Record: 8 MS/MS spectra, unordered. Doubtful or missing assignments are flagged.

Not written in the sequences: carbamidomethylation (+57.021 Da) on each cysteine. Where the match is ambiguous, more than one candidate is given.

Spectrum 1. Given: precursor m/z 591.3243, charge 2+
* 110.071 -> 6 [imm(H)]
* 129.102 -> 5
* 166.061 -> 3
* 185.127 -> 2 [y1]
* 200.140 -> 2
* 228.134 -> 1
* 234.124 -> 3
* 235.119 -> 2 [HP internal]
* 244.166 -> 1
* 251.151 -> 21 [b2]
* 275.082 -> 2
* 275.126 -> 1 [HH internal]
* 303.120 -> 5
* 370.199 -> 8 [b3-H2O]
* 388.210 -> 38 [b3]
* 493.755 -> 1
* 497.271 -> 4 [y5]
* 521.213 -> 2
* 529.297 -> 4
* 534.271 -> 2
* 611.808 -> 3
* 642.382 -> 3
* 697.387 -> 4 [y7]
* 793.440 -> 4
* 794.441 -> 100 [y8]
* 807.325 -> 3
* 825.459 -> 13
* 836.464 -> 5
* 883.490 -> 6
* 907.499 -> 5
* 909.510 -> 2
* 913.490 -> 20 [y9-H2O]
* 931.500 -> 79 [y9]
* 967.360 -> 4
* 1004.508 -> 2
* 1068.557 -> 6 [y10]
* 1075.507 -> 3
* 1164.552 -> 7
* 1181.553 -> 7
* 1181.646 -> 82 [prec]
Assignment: IHHPSLPASGR(+10) (confidence 0.99)
PTMs: a heavy SILAC label on R11 | Monoisotopic mass: 1180.6341 Da | Mass error: -0.0 ppm | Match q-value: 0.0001

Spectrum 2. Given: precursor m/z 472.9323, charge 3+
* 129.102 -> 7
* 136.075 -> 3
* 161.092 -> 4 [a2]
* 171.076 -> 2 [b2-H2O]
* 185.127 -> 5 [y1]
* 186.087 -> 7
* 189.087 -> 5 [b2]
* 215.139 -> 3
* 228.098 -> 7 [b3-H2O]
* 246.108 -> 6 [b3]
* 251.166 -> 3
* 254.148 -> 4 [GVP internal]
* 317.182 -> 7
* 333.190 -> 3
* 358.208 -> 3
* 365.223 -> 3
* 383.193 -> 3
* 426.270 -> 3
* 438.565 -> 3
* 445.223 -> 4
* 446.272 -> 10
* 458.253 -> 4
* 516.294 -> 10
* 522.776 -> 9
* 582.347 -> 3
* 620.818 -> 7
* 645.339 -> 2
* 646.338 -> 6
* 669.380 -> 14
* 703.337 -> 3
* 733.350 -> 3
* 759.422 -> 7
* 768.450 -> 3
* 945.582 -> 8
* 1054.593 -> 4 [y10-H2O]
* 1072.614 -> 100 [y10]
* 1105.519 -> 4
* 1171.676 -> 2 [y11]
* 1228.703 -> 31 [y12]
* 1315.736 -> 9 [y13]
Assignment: TSGVPGNR(+10)PGSVIR(+10) (confidence 0.75)

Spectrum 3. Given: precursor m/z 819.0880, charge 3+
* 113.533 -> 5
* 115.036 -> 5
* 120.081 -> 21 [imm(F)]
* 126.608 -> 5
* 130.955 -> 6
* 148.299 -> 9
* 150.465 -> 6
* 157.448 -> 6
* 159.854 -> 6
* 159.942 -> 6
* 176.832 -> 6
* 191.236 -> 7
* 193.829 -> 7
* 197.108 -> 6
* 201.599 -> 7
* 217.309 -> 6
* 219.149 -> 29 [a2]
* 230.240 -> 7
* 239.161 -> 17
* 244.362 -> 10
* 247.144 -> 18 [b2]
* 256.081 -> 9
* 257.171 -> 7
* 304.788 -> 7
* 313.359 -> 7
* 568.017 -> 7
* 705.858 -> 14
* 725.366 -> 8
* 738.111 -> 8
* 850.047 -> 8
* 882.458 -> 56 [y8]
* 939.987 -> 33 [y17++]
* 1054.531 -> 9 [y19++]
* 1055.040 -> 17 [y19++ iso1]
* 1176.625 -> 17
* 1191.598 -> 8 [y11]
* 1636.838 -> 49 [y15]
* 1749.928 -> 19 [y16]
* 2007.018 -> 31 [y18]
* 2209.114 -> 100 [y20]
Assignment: VFTTQELVQAFTHAPATLEADR(+10) (confidence 0.90)
PTMs: a heavy SILAC label on R22 | Monoisotopic mass: 2454.2419 Da | Mass error: +0.1 ppm | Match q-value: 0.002

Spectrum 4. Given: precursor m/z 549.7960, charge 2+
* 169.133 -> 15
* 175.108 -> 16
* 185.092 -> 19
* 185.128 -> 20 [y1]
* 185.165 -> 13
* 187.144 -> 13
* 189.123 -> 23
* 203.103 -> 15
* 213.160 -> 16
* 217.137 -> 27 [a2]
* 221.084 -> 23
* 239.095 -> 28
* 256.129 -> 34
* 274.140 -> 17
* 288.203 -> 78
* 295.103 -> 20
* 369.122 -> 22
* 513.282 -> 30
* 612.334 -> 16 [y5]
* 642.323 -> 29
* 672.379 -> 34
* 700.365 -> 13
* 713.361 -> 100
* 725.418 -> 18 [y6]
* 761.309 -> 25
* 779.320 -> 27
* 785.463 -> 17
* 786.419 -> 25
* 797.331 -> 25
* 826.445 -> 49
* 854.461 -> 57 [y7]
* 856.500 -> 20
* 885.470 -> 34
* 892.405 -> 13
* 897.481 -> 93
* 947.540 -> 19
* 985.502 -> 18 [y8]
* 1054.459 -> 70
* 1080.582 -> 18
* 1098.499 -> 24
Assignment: LMELQEAVR(+10) (confidence 0.90)
PTMs: a heavy SILAC label on R9 | Monoisotopic mass: 1097.5778 Da | Mass error: -0.4 ppm | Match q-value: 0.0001

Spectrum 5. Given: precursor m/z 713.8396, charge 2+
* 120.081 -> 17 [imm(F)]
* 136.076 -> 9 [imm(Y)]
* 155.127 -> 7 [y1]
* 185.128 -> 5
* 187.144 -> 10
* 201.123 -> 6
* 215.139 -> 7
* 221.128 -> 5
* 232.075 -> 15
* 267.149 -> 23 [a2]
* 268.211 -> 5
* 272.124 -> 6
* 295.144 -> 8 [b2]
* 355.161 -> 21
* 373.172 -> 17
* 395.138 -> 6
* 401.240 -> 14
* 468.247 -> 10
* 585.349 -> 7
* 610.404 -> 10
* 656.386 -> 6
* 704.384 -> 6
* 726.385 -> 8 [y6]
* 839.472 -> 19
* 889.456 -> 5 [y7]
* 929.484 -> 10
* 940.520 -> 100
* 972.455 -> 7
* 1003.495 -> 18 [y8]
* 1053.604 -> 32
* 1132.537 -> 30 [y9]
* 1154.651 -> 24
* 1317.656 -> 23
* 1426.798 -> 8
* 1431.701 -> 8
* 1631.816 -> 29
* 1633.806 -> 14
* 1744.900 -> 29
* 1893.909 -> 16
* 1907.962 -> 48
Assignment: FFENYNQSLEK(+8) (confidence 0.90)
PTMs: a heavy SILAC label on K11 | Monoisotopic mass: 1425.6656 Da | Mass error: -0.7 ppm | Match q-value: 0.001

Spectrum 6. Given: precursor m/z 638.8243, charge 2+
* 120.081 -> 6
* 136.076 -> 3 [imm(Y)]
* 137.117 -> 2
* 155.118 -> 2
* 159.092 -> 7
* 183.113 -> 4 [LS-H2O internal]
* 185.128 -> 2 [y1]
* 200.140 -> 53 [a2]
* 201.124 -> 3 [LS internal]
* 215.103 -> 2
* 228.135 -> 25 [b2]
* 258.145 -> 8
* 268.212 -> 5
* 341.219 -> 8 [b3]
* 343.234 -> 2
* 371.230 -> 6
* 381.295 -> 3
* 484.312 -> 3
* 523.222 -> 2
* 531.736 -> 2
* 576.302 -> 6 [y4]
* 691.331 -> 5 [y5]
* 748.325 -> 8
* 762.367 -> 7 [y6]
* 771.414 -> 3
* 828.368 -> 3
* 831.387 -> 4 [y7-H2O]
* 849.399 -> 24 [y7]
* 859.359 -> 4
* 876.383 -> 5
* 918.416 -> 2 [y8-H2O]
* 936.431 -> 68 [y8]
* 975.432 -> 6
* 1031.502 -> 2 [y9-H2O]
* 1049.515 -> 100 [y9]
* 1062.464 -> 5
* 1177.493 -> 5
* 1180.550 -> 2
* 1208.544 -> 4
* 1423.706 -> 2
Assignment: NILSSADYVER(+10) (confidence 0.99)
PTMs: a heavy SILAC label on R11 | Monoisotopic mass: 1275.6334 Da | Mass error: +0.5 ppm | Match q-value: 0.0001

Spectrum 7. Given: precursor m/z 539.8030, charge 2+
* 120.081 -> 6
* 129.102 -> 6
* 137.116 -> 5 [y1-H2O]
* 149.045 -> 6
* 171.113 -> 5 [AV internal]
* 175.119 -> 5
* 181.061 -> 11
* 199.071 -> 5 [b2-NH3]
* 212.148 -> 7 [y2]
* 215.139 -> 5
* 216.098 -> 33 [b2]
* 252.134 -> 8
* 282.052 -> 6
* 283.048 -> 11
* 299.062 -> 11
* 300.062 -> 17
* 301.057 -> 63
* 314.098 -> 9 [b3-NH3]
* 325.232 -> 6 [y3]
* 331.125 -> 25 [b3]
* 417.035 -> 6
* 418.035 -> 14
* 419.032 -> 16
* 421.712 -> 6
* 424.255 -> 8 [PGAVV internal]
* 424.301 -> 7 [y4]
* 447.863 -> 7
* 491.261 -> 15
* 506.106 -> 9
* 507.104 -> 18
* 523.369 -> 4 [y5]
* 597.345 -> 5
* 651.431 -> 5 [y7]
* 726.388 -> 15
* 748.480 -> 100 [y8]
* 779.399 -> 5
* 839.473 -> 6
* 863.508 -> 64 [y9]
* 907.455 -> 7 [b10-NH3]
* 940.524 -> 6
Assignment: SQDPGAVVLGK(+8) (confidence 0.99)
PTMs: a heavy SILAC label on K11 | Monoisotopic mass: 1077.5910 Da | Mass error: +0.4 ppm | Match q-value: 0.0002

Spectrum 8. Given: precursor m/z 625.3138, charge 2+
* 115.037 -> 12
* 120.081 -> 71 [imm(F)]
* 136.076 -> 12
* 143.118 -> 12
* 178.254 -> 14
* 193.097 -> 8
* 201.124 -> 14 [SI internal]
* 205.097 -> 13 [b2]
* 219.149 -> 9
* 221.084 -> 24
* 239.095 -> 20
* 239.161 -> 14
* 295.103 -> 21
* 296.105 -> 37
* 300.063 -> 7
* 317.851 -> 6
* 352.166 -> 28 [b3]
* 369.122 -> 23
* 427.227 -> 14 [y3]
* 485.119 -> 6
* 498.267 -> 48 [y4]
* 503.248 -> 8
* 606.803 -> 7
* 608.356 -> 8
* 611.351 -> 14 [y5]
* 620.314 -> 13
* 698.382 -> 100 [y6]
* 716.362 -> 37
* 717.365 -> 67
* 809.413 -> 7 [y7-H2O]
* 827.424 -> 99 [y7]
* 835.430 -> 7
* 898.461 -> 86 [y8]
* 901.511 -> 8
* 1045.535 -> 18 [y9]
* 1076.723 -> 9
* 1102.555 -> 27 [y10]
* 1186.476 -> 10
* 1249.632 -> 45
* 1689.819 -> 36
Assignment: FGFAESIANQR(+10) (confidence 0.99)
PTMs: a heavy SILAC label on R11 | Monoisotopic mass: 1248.6127 Da | Mass error: +0.3 ppm | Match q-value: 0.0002

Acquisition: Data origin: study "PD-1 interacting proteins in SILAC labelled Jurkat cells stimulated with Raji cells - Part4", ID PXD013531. The biological material was derived from Homo sapiens. The study identifies proteins that interact with PD-1 in Jurkat T cells expressing Twin-Strep-tagged PD-1 after contact with SILAC heavy-labelled Raji B cells, expressing or lacking PD-L1, that present the superantigen SEE. Cells were analysed before stimulation and after 2 min of stimulation, in three independent replicates. The peptides result from digestion with trypsin. Instrument | Orbitrap Fusion Lumos. Fragment m/z values are singly charged equivalents where a charge could be assigned, and as recorded otherwise.